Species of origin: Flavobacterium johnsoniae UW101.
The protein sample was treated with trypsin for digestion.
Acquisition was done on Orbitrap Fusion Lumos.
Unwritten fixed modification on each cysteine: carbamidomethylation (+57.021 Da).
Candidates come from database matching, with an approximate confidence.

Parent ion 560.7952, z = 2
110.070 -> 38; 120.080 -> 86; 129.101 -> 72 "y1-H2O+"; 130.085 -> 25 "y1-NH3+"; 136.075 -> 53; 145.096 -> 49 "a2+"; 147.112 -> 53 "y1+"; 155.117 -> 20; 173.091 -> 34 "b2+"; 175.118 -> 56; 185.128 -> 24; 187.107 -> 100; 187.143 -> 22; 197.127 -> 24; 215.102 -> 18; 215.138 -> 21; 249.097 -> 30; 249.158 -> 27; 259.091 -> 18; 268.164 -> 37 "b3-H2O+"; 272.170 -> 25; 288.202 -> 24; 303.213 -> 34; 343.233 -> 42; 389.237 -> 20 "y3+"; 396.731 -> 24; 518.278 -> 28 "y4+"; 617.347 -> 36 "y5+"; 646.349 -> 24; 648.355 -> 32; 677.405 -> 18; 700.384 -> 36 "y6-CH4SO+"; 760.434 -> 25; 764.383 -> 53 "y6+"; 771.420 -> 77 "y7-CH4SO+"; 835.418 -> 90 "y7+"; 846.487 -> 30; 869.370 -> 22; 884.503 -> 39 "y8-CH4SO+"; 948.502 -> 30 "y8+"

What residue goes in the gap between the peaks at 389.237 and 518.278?
Observed difference: 129.041. Matching residue: glutamate (E). Residue mass: 129.043.

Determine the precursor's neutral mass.
The value is 1119.576 Da, the product of (m/z − 1.00728) and 2.

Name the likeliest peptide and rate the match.
1) ATLAM(+15.99)VELEK, secure

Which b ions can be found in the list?
b2.

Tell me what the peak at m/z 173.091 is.
The peak at m/z 173.091 comes from b2+, that is, the first 2 residues (AT), charge 1+.